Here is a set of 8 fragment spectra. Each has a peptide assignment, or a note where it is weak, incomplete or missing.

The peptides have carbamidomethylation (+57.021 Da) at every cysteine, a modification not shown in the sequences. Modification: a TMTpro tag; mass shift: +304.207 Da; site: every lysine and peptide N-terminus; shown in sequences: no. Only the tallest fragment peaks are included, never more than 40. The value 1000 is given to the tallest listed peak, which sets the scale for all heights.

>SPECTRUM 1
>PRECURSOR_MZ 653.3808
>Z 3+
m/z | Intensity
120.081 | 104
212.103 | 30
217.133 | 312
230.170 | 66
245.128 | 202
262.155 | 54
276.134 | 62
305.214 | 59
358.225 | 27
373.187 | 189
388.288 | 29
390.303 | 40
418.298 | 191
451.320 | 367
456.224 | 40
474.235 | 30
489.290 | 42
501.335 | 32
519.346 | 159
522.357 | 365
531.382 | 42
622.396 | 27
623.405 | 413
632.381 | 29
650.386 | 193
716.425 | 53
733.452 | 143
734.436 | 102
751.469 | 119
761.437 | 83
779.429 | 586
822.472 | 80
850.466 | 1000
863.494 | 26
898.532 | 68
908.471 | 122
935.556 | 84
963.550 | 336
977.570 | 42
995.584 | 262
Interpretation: LTMEAIPFQTAK
Chance of being right: 0.99
Modified residues: only the fixed ones
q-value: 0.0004
Observed mass: 1957.121 Da
Matched peaks: 120.081 = imm F, 217.133 = int(PF-28), 245.128 = int(PF), 276.134 = int(FQ), 305.214 = tag ion, 373.187 = int(PFQ), 390.303 = a1, 418.298 = b1, 451.320 = y1, 474.235 = int(PFQT), 489.290 = y6-18^2, 501.335 = b2-18, 519.346 = b2, 522.357 = y2, 622.396 = a3, 623.405 = y3, 632.381 = b3-18, 650.386 = b3, 733.452 = y4-18, 734.436 = y4-17, 751.469 = y4, 779.429 = b4, 822.472 = a5, 850.466 = b5, 898.532 = y5, 935.556 = a6, 963.550 = b6, 977.570 = y6-18, 995.584 = y6

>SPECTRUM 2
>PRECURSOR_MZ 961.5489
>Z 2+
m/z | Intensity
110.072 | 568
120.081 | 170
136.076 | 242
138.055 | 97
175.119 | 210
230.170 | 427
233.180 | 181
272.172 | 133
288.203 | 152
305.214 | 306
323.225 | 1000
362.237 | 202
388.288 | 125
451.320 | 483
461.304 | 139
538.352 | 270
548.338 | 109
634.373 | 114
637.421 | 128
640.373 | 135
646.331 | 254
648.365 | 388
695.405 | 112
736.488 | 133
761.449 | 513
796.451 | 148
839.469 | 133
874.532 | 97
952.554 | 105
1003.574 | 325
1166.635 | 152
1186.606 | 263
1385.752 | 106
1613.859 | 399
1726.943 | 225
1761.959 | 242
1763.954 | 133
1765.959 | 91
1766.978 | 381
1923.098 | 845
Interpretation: GVSFTFGADVVSK
Chance of being right: 0.99
Modified residues: only the fixed ones
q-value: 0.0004
Observed mass: 1921.083 Da
Matched peaks: 120.081 = imm F, 305.214 = tag ion, 362.237 = b1, 451.320 = y1, 461.304 = b2, 538.352 = y2, 548.338 = b3, 637.421 = y3, 695.405 = b4, 736.488 = y4, 796.451 = b5, 1186.606 = b9

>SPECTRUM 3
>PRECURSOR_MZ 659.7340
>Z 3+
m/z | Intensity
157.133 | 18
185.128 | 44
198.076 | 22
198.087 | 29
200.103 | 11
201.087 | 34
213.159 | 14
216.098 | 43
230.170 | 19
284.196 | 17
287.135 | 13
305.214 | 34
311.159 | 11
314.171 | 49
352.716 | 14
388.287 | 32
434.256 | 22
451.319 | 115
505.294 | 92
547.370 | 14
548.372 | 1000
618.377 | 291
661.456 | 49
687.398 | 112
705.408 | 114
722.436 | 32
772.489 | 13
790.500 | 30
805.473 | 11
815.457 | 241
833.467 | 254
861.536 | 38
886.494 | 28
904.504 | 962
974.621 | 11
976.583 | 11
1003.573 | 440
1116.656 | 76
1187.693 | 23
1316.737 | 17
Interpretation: EALSQAVLAEIPK
Chance of being right: 0.99
Modified residues: only the fixed ones
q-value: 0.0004
Observed mass: 1976.180 Da
Matched peaks: 157.133 = int(AL-28), 185.128 = int(AL), 198.087 = int(SQ-18), 200.103 = int(QA), 201.087 = int(AE), 213.159 = int(VL), 216.098 = int(SQ), 284.196 = int(AVL), 287.135 = int(SQA), 305.214 = tag ion, 314.171 = int(LAE), 434.256 = b1, 451.319 = y1, 505.294 = b2, 548.372 = y2, 618.377 = b3, 661.456 = y3, 687.398 = b4-18, 705.408 = b4, 772.489 = y4-18, 790.500 = y4, 805.473 = a5, 815.457 = b5-18, 833.467 = b5, 861.536 = y5, 886.494 = b6-18, 904.504 = b6, 974.621 = y6, 1003.573 = b7, 1116.656 = b8, 1187.693 = b9, 1316.737 = b10

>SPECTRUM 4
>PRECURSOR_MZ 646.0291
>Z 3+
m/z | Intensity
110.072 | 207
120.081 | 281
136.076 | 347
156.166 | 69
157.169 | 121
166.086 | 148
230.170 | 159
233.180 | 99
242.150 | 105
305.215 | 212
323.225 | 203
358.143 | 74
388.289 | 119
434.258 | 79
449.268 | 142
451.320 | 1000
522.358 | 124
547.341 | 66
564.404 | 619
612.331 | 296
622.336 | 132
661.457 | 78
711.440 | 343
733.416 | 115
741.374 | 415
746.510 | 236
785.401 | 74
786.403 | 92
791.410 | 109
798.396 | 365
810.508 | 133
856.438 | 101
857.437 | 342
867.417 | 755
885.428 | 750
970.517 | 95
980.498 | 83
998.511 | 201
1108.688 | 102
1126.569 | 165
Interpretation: GSYEGSLQVM[Oxidation]LK
Chance of being right: 0.99
Modified residues: oxidation on M10
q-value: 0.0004
Observed mass: 1935.065 Da
Matched peaks: 136.076 = imm Y, 242.150 = int(LQ), 305.215 = tag ion, 449.268 = b2, 451.320 = y1, 564.404 = y2, 612.331 = b3, 711.440 = y3, 741.374 = b4, 746.510 = y4-64, 798.396 = b5, 810.508 = y4, 857.437 = a6, 867.417 = b6-18, 885.428 = b6, 970.517 = a7, 980.498 = b7-18, 998.511 = b7, 1126.569 = b8

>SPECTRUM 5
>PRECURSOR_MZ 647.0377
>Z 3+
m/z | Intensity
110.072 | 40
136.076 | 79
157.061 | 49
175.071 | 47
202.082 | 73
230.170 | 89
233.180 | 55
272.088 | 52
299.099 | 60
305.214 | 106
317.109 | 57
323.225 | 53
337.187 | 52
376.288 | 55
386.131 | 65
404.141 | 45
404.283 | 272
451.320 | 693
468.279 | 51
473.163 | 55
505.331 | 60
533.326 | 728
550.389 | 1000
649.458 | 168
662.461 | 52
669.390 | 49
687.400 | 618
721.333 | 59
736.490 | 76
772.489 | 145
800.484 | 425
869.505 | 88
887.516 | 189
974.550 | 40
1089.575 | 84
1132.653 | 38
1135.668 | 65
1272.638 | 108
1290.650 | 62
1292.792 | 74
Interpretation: VEPGLSSDNSVVK
Chance of being right: 0.99
Modified residues: only the fixed ones
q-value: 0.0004
Observed mass: 1938.091 Da
Matched peaks: 157.061 = int(SS-18), 175.071 = int(SS), 202.082 = int(NS), 299.099 = int(SDN-18), 305.214 = tag ion, 317.109 = int(SDN), 376.288 = a1, 404.141 = int(SSDN), 404.283 = b1, 451.320 = y1, 505.331 = a2, 533.326 = b2, 550.389 = y2, 649.458 = y3, 669.390 = b4-18, 687.400 = b4, 736.490 = y4, 772.489 = a5, 800.484 = b5, 869.505 = b6-18, 887.516 = b6, 974.550 = b7, 1089.575 = b8, 1272.638 = b10-18, 1290.650 = b10

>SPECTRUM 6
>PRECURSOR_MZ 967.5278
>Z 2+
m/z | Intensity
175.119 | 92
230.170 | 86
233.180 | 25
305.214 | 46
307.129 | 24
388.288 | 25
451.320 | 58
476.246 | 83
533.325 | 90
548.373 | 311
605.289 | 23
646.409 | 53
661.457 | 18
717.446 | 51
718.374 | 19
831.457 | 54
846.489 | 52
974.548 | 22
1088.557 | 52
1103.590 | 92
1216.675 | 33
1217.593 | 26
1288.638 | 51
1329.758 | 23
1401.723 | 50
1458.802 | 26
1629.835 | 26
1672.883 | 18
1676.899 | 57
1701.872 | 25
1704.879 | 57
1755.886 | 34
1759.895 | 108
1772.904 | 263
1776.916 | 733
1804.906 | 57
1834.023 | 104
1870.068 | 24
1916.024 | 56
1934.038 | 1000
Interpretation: SEQEITALEQNVLR
Chance of being right: 0.60
Other possibilities: HFTRQLARMQADR, 0.15; something else, 0.25
Observed mass: 1933.041 Da
Matched peaks (first sequence): 175.119 = y1, 305.214 = tag ion, 1288.638 = b9-17, 1629.835 = b12-17

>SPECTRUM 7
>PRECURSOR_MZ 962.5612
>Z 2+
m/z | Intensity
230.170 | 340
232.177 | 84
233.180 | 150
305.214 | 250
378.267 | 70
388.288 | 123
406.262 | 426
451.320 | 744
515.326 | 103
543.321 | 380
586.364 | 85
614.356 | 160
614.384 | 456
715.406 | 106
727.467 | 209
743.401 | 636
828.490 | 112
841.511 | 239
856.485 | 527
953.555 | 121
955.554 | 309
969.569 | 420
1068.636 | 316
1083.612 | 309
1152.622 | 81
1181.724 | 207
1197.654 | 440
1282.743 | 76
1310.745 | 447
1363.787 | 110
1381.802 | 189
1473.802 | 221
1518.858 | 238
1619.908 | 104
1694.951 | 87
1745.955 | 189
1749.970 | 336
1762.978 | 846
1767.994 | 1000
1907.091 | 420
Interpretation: THAELLNNLYK
Chance of being right: 0.99
Modified residues: only the fixed ones
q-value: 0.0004
Observed mass: 1923.108 Da
Matched peaks: 305.214 = tag ion, 378.267 = a1, 406.262 = b1, 451.320 = y1, 515.326 = a2, 543.321 = b2, 586.364 = a3, 614.356 = b3, 614.384 = y2, 715.406 = a4, 727.467 = y3, 743.401 = b4, 828.490 = a5, 841.511 = y4, 856.485 = b5, 953.555 = precursor-18^2, 955.554 = y5, 969.569 = b6, 1068.636 = y6, 1083.612 = b7, 1181.724 = y7, 1197.654 = b8, 1282.743 = a9, 1310.745 = b9, 1363.787 = y9-18, 1381.802 = y9, 1473.802 = b10, 1518.858 = y10

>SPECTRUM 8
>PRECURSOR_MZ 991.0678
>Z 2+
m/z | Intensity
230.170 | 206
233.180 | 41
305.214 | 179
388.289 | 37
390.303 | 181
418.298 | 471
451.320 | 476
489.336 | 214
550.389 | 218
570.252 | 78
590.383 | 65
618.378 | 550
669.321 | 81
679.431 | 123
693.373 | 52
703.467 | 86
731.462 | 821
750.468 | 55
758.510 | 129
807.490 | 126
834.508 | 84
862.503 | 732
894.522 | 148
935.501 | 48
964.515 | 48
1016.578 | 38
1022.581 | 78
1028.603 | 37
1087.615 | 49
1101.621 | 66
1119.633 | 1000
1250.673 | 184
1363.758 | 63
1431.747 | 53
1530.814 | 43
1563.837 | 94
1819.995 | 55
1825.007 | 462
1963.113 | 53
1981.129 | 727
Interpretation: IAELMPGASGAEVK
Chance of being right: 0.99
Modified residues: only the fixed ones
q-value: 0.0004
Observed mass: 1980.121 Da
Matched peaks: 305.214 = tag ion, 390.303 = a1, 418.298 = b1, 451.320 = y1, 489.336 = b2, 550.389 = y2, 590.383 = a3, 618.378 = b3, 679.431 = y3, 703.467 = a4, 731.462 = b4, 750.468 = y4, 807.490 = y5, 834.508 = a5, 862.503 = b5, 894.522 = y6, 1016.578 = b7, 1022.581 = y8, 1087.615 = b8, 1101.621 = y9-18, 1119.633 = y9, 1250.673 = y10, 1363.758 = y11, 1431.747 = b12, 1530.814 = b13, 1563.837 = y13, 1981.129 = precursor

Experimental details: The biological material was derived from Python bivittatus. Digestion protease: trypsin. Spectrometer: Q Exactive HF-X. Fragments with a clear isotope pattern were recalculated as singly charged ions.